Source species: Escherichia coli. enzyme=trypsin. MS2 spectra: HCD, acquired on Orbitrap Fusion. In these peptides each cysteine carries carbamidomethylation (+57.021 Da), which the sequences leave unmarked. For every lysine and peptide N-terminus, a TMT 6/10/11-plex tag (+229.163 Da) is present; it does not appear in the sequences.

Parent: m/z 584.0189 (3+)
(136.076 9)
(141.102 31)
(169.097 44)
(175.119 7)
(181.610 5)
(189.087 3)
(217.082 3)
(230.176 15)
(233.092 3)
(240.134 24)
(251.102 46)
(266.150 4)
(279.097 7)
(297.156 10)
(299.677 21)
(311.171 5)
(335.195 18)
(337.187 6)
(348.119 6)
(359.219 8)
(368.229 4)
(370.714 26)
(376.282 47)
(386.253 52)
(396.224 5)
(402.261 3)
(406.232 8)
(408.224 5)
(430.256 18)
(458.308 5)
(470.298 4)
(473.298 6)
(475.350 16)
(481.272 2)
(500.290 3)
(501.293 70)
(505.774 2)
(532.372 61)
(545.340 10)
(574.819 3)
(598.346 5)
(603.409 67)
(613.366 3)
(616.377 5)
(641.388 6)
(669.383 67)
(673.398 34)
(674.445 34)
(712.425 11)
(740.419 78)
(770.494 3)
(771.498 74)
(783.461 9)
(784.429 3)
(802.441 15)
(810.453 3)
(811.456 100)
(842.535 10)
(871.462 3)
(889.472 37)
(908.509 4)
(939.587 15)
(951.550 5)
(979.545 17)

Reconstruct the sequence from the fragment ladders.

The precursor m/z of 584.0189 at charge 3+ translates to a neutral mass of 1749.035 Da.

y series from the C-terminal end, starting value H2O + H+ (19.018):
y1 376.282: +357.264 = K(+229.16)
y2 475.350: +99.068 = V
y3 532.372: +57.022 = G
y4 603.409: +71.037 = A
y5 674.445: +71.036 = A
y6 771.498: +97.053 = P
y7 842.535: +71.037 = A
y8 939.587: +97.052 = P
From the final y ion to the whole peptide (MH+): 810.46 = a stretch that the mass alone does not identify

The b series is read from the N-terminus and starts from a proton (1.007):
b1 359.219: +358.212 = E with the terminal +229.16
b2 430.256: +71.037 = A
b3 501.293: +71.037 = A
b4 598.346: +97.053 = P
b5 669.383: +71.037 = A
b6 740.419: +71.036 = A
b7 811.456: +71.037 = A
b8 908.509: +97.053 = P
b9 979.545: +71.036 = A

We match the spectrum to EAAPAAAPAPAAGVK, calculated mass 1749.019 Da.

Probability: 99%
Explained peaks:
141.102,internal AP-CO
169.097,internal AP
240.134,internal AAP
266.150,internal PAP
297.156,internal PAAG
311.171,internal AAPA
337.187,internal APAP
359.219,b1
376.282,y1
386.253,y6 2+
402.261,a2
430.256,b2
470.298,y8 2+
473.298,a3
475.350,y2
501.293,b3
532.372,y3
598.346,b4
603.409,y4
641.388,a5
669.383,b5
674.445,y5
712.425,a6
740.419,b6
771.498,y6
783.461,a7
811.456,b7
842.535,y7
908.509,b8
939.587,y8
951.550,a9
979.545,b9